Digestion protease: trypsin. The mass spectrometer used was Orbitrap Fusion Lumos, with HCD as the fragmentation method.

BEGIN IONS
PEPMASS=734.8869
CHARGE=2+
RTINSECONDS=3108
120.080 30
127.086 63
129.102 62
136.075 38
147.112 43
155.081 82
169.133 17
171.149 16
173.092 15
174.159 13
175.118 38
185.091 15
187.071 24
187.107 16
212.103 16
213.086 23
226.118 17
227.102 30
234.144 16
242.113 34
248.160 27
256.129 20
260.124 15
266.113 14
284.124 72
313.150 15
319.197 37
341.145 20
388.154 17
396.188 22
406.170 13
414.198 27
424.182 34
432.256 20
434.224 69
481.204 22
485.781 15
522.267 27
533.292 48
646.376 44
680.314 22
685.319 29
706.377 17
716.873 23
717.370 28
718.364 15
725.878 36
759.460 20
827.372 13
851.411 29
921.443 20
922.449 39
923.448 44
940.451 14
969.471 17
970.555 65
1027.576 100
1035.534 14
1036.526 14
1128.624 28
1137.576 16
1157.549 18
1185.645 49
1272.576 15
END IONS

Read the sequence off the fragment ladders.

With a charge of 2+, the precursor at m/z 734.8869 amounts to 1467.759 Da as a neutral molecule.

For the y series, read from the C-terminus and start from water plus a proton (19.018):
y1 147.112: +128.094 = K
y2 248.160: +101.048 = T
y3 319.197: +71.037 = A
y4 434.224: +115.027 = D
y5 533.292: +99.068 = V
y6 646.376: +113.084 = L/I
y7 759.460: +113.084 = L/I
y9 970.555: +211.095 = tentatively N + P, order unknown
y10 1027.576: +57.021 = G
y11 1128.624: +101.048 = T
y12 1185.645: +57.021 = G
MH+ exceeds the last y ion by 283.12, corresponding to tentatively P + W, order unknown

Start at 1.007 (a proton) and follow the b series from the N-terminus:
b2 155.081: +154.074 = tentatively G + P, order unknown
b3 284.124: +129.043 = E
b4 341.145: +57.021 = G

Result: {154.074}EGTG{211.095}LLVDATK, incomplete where a mass is shown. Each L may be isoleucine.

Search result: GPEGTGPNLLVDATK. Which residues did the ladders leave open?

- GP: calculated 154.074, observed 154.074
- PN: calculated 211.096, observed 211.095
Calculated mass 1467.757 Da; observed 1467.759 Da.

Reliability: confident
Peak assignments:
  127.086 a2
  129.102 y1-H2O
  147.112 y1
  155.081 b2
  173.092 internal AT
  187.071 internal EG
  212.103 internal PN
  227.102 internal PE
  248.160 y2
  256.129 a3
  266.113 b3-H2O
  284.124 b3
  313.150 a4
  319.197 y3
  341.145 b4
  424.182 b5-H2O
  434.224 y4
  481.204 b6-H2O
  485.781 y9++
  533.292 y5
  646.376 y6
  706.377 y14++
  725.878 precursor-H2O++
  759.460 y7
  970.555 y9
  1027.576 y10
  1128.624 y11
  1185.645 y12